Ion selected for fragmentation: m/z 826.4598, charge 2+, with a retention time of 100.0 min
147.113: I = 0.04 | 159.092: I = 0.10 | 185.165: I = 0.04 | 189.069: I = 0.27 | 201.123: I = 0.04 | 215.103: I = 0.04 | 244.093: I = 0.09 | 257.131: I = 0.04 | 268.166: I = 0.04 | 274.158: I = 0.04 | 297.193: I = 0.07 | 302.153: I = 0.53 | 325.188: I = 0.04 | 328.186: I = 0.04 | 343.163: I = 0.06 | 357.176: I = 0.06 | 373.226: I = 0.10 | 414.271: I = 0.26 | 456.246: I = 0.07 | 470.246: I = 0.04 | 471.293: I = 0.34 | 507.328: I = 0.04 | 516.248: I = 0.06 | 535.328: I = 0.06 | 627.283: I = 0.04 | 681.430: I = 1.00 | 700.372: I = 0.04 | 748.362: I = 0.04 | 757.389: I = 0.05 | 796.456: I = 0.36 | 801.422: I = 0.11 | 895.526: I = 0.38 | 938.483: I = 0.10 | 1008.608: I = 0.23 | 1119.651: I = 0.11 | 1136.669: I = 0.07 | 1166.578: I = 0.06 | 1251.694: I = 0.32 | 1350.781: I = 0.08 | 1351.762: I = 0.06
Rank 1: MGLVDQLVDPLGPGIK (99%)
PTMs: none; Precursor mass error: +2.2 ppm; Backbone bonds with an ion: 11 of 15; Precursor neutral mass: 1650.905 Da
Peak annotations: 147.113 = y1; 189.069 = b2; 215.103 = internal VD; 244.093 = internal DQ; 268.166 = internal PLG; 274.158 = a3; 302.153 = b3; 325.188 = internal LGPG; 328.186 = internal LVD; 343.163 = internal VDQ; 357.176 = internal DQL; 414.271 = y4; 456.246 = internal LVDQ; 471.293 = y5; 516.248 = b5; 627.283 = b6-NH3; 681.430 = y7; 757.389 = b7; 796.456 = y8; 895.526 = y9; 1008.608 = y10; 1119.651 = y11-NH3; 1136.669 = y11; 1251.694 = y12

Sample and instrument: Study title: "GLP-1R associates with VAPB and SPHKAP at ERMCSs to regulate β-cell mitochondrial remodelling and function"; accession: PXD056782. Sample origin: Rattus norvegicus. Proteolysis: trypsin. MS/MS on Q Exactive, fragmentation by HCD.